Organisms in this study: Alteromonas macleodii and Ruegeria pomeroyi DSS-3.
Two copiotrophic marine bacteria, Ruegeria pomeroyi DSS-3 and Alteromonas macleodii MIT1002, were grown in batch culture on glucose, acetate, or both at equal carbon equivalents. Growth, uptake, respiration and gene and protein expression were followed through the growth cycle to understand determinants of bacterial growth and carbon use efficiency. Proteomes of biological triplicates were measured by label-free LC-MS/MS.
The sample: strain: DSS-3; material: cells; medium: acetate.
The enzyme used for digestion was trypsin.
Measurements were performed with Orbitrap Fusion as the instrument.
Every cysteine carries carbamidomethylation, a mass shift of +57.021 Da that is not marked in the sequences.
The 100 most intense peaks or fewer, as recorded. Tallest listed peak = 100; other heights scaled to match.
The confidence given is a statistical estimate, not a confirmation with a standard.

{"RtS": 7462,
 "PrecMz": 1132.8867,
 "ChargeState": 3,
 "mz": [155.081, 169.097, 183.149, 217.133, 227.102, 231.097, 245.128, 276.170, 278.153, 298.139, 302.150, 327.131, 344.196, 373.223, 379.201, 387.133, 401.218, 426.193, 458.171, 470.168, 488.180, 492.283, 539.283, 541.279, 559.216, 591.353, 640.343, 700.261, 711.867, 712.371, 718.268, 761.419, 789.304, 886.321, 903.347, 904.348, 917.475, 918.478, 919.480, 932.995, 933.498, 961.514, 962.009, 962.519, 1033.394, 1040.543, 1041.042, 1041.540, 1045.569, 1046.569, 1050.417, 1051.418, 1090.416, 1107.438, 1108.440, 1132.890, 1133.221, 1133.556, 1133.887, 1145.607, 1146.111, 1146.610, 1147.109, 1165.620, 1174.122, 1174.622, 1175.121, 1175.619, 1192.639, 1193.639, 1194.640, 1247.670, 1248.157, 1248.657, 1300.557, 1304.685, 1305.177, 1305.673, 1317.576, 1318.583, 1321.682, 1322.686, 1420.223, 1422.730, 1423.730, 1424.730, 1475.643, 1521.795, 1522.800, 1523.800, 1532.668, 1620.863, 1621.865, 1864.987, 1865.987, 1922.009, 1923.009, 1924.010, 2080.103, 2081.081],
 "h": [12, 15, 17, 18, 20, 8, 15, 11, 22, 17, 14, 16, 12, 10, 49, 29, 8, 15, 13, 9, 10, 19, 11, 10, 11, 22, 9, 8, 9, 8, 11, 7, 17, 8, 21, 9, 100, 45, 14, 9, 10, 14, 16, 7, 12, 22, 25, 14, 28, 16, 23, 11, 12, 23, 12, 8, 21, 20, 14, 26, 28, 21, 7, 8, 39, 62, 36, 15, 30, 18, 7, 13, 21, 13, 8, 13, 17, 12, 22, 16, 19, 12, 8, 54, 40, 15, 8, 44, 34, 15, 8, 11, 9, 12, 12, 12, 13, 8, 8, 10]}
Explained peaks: 278.153 y2, 379.201 y3, 492.283 y4, 591.353 y5, 917.475 y8, 1045.569 y9, 1192.639 y10, 1321.682 y11, 1422.730 y12, 711.867 y12^2, 1521.795 y13, 1620.863 y14, 1864.987 y16, 932.995 y16^2, 1922.009 y17, 961.514 y17^2, 1040.543 y19^2, 1145.607 y21^2, 1174.122 y22^2, 1304.685 y24^2, 169.097 b2, 298.139 b3, 458.171 b4, 559.216 b5, 789.304 b7, 903.347 b8, 1050.417 b9, 1107.438 b10, 1317.576 b12, 1475.643 b14, 1532.668 b15, 1174.622 y10-H2O, 886.321 b8-NH3, 1033.394 b9-NH3, 1090.416 b10-NH3, 1300.557 b12-NH3, 1132.890 parent^3, 155.081 internal GP, 217.133 internal PF-CO, 227.102 internal PE, 231.097 internal TE, 245.128 internal PF, 276.170 internal FK, 302.150 internal FGP, 327.131 internal PND, 344.196 internal PFV, 373.223 internal FKP, 387.133 internal PEC, 401.218 internal GPFV, 488.180 internal PECT, 539.283 internal PNDVI, 718.268 internal PECTTE, 712.371 y12^2 isotope, 904.348 b8 isotope, 918.478 y8 isotope, 919.480 y8 2nd isotope, 933.498 y16^2 isotope, 962.009 y17^2 isotope, 962.519 y17^2 2nd isotope, 1041.042 y19^2 isotope, 1041.540 y19^2 2nd isotope, 1046.569 y9 isotope, 1051.418 b9 isotope, 1108.440 b10 isotope, 1133.221 parent^3 isotope, 1133.556 parent^3 2nd isotope, 1133.887 parent^3 3rd isotope, 1146.111 y21^2 isotope, 1146.610 y21^2 2nd isotope, 1147.109 y21^2 3rd isotope, 1175.619 y10-H2O isotope, 1193.639 y10 isotope, 1194.640 y10 2nd isotope, 1305.177 y24^2 isotope, 1305.673 y24^2 2nd isotope, 1318.583 b12 isotope, 1322.686 y11 isotope, 1423.730 y12 isotope, 1424.730 y12 2nd isotope, 1522.800 y13 isotope, 1523.800 y13 2nd isotope, 1621.865 y14 isotope, 1865.987 y16 isotope, 1923.009 y17 isotope, 1924.010 y17 2nd isotope
Candidate: APECTTENFGPIGTGPFVVTEFKPNDVITMK (0.98)
Modifications: only the fixed ones; Elemental formula: C152H234N36O48S2; Calculated mass: 3395.6418 Da; Precursor error: -1.0 ppm; Share of listed intensity explained: 89%; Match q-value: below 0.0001; Protein: Peptide/opine/nickel uptake family ABC transporter, periplasmic substrate-binding protein (SPO2814, Q5LPN4); Residues: 192-222; Precursor neutral mass: 3395.638 Da